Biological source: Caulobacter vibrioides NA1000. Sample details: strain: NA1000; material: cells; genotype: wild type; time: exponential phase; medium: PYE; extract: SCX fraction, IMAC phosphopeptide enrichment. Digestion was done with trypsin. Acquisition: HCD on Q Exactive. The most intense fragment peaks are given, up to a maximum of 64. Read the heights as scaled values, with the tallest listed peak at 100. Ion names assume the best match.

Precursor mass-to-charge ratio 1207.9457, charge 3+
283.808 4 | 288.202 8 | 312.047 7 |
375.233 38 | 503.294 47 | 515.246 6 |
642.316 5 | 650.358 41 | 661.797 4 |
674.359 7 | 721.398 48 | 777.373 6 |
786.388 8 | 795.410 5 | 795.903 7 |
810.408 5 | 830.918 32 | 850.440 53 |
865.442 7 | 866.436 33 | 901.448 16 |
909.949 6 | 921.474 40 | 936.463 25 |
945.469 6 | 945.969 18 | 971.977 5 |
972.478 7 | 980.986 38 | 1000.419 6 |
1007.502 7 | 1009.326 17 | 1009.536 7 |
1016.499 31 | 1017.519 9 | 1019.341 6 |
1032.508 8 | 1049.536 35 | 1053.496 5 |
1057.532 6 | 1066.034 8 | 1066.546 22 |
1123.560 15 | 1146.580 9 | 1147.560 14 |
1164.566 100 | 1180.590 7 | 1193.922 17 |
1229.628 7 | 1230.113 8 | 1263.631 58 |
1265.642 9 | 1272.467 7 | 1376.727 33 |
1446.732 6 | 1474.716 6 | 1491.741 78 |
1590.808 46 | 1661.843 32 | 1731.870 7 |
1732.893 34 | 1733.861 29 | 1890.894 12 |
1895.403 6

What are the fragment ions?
{"288.202": "y2", "375.233": "y3", "503.294": "y4", "650.358": "y5", "721.398": "y6", "850.440": "y7", "921.474": "y8", "1049.536": "y9", "1164.566": "y10", "1263.631": "y11", "1376.727": "y12", "1491.741": "y13", "1590.808": "y14", "795.903": "y14 2+", "1661.843": "y15", "1732.893": "y16", "945.969": "y18 2+", "515.246": "b6", "865.442": "b9", "795.410": "b17 2+", "830.918": "b18 2+", "1731.870": "b19", "866.436": "b19 2+", "909.949": "b20 2+", "945.469": "b21 2+", "980.986": "b22 2+", "1016.499": "b23 2+", "1066.034": "b24 2+", "1123.560": "b25 2+", "1229.628": "b27 2+", "1032.508": "y9-NH3", "1474.716": "y13-NH3", "786.388": "b17-H2O 2+", "901.448": "b20-NH3 2+", "936.463": "b21-H2O 2+", "971.977": "b22-H2O 2+", "972.478": "b22-NH3 2+", "1007.502": "b23-H2O 2+", "1057.532": "b24-NH3 2+", "674.359": "int PPRPPE"}

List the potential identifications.
#1 LTGGGEPPRPPETAASAAASAAAVDLVDQAEAFQSLR	0.99

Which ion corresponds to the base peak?
The identity of the m/z 1164.566 peak is y10: the last 10 residues (DQAEAFQSLR), charge 1+.

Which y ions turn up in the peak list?
y2, y3, y4, y5, y6, y7, y8, y9, y10, y11, y12, y13, y14, y15, y16 and y18.

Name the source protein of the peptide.
Magnesium and cobalt efflux protein CorC (corC, A0A0H3C4D4), residues 29 to 65.